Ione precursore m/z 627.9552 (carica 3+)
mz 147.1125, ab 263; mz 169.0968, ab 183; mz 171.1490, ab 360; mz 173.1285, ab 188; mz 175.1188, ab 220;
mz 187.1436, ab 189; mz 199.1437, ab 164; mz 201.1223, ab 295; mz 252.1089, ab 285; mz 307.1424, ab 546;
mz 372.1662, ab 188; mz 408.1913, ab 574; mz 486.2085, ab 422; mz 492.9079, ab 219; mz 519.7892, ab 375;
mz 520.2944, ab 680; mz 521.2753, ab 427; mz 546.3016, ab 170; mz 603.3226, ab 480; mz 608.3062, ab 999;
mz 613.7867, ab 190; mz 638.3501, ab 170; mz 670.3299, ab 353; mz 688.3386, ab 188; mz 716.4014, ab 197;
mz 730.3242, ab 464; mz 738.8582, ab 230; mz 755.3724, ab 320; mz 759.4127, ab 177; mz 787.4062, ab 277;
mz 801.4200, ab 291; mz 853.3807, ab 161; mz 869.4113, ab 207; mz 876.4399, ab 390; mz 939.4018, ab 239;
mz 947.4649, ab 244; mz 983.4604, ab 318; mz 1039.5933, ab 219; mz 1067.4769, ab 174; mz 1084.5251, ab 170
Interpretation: FSHNPNTTNNFSLTC[Carbamidomethyl]K - 99%
Error: -2.0 ppm | Cleavages seen: 10 of 15 | Protein match: RecQ-mediated genome instability protein 1 (RMI1, Q9H9A7) | Residues: 352-367 | Protein's organism: Homo sapiens
Fragment annotation:
* 608.3062 = y5
* 408.1913 = y3
* 307.1424 = y2
* 521.2753 = y4
* 486.2085 = b4
* 755.3724 = y6
* 983.4604 = y8
* 147.1125 = y1
* 869.4113 = y7
* 372.1662 = b3
* 1067.4769 = y9-NH3

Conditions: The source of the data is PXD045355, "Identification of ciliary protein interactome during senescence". The biological material was derived from Homo sapiens. Experimental condition: strain: RPTEC/TERT1; material: renal proximal tubular epithelial cells; genotype: APEX2 only; extract: streptavidin enrichment of biotinylated proteins. Peptides were generated by digestion with trypsin. Data acquired on Q Exactive.